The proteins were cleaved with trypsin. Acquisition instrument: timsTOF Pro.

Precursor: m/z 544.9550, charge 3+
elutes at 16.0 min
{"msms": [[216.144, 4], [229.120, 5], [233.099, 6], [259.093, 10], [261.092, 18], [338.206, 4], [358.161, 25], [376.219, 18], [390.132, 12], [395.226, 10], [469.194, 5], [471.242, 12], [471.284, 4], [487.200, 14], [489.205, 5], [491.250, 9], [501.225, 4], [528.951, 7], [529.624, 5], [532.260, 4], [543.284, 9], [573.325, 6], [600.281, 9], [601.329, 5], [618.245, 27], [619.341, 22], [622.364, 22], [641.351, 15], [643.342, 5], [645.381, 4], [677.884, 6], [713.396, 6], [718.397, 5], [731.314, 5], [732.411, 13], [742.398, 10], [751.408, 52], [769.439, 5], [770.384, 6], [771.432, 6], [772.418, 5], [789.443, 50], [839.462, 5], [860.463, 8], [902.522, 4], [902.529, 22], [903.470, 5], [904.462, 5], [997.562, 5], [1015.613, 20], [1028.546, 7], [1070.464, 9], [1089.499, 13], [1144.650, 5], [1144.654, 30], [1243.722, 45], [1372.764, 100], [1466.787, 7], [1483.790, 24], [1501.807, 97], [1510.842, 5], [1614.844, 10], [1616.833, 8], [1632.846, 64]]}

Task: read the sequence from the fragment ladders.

The precursor at m/z 544.9550, charge 3+, has a neutral mass of 1631.843 Da.

The y series is read from the C-terminus and starts from water plus a proton (19.018):
y(n) 376.219: +357.201 = a gap (residues unknown)
y(n) 491.250: +115.031 = D
y(n) 619.341: +128.091 = K
y(n) 789.443: +170.102 = a gap, perhaps A + V, or G + L/I
y(n) 902.529: +113.086 = L/I
y(n) 1015.613: +113.084 = L/I
y(n) 1144.654: +129.041 = E
y(n) 1243.722: +99.068 = V
y(n) 1372.764: +129.042 = E
y(n) 1501.807: +129.043 = E
From the last y ion up to MH+: 131.04 = M

With a proton (1.007) as the starting point, the b ladder from the N-terminus reads:
b2 261.092: +260.085 = a gap, perhaps E + M
b3 390.132: +129.040 = E
b4 489.205: +99.073 = V
b5 618.245: +129.040 = E

So far the sequence reads MEEVELL{170.102}KD{357.201}, with masses in place of the unread parts. Read L as L or I.

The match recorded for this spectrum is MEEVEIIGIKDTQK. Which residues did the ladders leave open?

The gap of 170.102 is GI, calculated 170.106.
The gap of 357.201 is TQK, calculated 357.201.
Calculated mass 1631.844 Da; observed 1631.843 Da.

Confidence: near certain
Matched peaks: y3 376.219; y4 491.250; y5 619.341; y7 789.443; y7++ 395.226; y8 902.529; y9 1015.613; y10 1144.654; y11 1243.722; y11++ 622.364; y12 1372.764; y13 1501.807; y13++ 751.408; b2 261.092; b3 390.132; b4 489.205; b5 618.245; y5-H2O 601.329; y7-H2O 771.432; y7-NH3 772.418; y12-H2O++ 677.884; y13-H2O 1483.790; y13-H2O++ 742.398; parent 1632.846; internal EV 229.120; internal EE 259.093; internal EEV 358.161; internal EVEI 471.242; internal EEVE 487.200